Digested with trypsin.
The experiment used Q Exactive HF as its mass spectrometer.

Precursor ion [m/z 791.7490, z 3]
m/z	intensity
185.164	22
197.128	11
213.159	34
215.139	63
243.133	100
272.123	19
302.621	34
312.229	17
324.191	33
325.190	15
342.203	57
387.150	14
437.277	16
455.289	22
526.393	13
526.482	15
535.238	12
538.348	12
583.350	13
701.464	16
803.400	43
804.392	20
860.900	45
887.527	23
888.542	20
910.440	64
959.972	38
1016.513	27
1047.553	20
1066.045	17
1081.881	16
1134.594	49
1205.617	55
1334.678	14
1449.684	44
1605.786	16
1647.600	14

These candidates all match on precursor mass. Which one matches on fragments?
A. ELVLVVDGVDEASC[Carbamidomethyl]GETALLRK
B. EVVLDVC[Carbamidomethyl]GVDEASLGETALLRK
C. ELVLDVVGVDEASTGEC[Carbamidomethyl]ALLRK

Pick A, ELVLVVDGVDEASC[Carbamidomethyl]GETALLRK. A count of matched b and y ions gives 17 for A, 2 for B and 13 for C.

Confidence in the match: 99%
Peak annotations: 243.13 -> b2; 910.44 -> y17 2+; 215.14 -> a2; 342.20 -> b3; 1205.62 -> y11; 1134.59 -> y10; 860.90 -> y16 2+; 1449.68 -> y13; 803.40 -> y15 2+; 959.97 -> y18 2+; 213.16 -> internal-LV; 324.19 -> b3-H2O; 1016.51 -> y19 2+; 887.53 -> y8; 185.16 -> internal-LV-CO; 455.29 -> b4; 1047.55 -> y9; 272.12 -> internal-VDG; 312.23 -> internal-VLV; 1066.05 -> y20 2+; 1605.79 -> y15; 437.28 -> b4-H2O; 701.46 -> y6; 1334.68 -> y12; 387.15 -> internal-DGVD